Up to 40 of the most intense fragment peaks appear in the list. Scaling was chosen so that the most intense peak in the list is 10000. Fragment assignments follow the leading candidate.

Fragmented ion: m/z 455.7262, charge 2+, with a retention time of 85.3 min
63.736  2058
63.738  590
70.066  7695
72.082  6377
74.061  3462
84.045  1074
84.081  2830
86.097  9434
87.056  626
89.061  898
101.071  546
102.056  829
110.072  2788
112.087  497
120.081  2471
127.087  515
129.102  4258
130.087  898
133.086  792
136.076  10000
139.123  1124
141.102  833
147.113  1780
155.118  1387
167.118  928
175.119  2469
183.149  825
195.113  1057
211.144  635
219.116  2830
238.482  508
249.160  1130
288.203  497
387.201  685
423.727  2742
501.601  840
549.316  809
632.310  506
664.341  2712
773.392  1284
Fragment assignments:
imm L/I	86.097
imm V	72.082
a2	219.116
p-CH4SO²⁺	423.727
y5	664.341
imm F	120.081
y1	175.119
y4	549.316
imm N	87.056
imm R-NH3	112.087
y2	288.203
Matches: {"M[+15.9949]VDNFLR": "98%"}
Theoretical neutral mass: 909.4378 Da; Mass error: +0.0 ppm; Bond coverage: 4 of 6; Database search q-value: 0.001; Source protein: LD36051p (CG10057, Q9VBX4); Position in protein: 651-657

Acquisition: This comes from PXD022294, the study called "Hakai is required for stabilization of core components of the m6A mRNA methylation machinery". Species sampled: Drosophila melanogaster. Conditions of this sample: strain: S2R+; material: cells; genotype: control knockdown (lacZ dsRNA). The digest was prepared with trypsin. Fragment spectra were generated by HCD and measured on Q Exactive Plus.